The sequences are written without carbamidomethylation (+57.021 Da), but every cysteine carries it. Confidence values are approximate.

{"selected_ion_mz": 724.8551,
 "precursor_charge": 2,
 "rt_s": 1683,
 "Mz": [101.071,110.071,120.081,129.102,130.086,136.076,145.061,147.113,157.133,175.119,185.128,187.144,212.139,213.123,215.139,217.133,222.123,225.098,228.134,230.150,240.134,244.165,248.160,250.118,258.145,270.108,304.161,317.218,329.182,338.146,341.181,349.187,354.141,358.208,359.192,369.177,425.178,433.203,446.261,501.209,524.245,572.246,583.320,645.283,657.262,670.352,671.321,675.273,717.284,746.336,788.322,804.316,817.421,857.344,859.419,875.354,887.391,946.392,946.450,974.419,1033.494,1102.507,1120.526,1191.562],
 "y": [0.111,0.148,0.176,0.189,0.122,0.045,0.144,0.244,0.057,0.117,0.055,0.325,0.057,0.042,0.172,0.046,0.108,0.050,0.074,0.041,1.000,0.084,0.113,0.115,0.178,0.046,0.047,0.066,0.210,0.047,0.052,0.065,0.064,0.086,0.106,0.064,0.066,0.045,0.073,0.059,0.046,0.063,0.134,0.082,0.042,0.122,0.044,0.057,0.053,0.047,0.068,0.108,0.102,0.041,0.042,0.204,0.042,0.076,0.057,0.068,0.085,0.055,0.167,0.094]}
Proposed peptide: [+43.0058]-TLASSEFSHEAVK [99%]
PTMs: carbamylation on the N-terminus
Mass error: +0.9 ppm
Share of listed intensity explained: 57%
Observed mass: 1447.696 Da
Order not fixed by the main ion series: S5-E6, A11-V12
Identified fragments:
Imm-H: 110.071
Imm-F: 120.081
y1-H2O: 129.102
y1-NH3: 130.086
b1: 145.061
y1: 147.113
internal LA-CO: 157.133
internal LA: 185.128
internal SH: 225.098
a2: 230.150
b2-H2O: 240.134
b2: 258.145
y3: 317.218
b3: 329.182
internal HEA: 338.146
internal SHE: 354.141
internal LASS: 359.192
internal SHEA: 425.178
y4: 446.261
internal EFSH: 501.209
y5: 583.320
y6: 670.352
y7: 817.421
y9: 1033.494
y10-H2O: 1102.507
y10: 1120.526
y11: 1191.562

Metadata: The sample analysed here came from Homo sapiens. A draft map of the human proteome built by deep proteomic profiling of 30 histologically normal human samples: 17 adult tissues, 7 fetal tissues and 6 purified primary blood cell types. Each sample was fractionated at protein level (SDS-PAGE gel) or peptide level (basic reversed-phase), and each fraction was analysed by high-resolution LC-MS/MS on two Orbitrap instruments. Conditions of this sample: clinical group: histologically normal; time: adult; material: monocytes; extract: basic reversed-phase peptide fractionation; method: basic reversed-phase fractionation, LTQ Orbitrap Velos; fraction: 21. Dissociation method: HCD.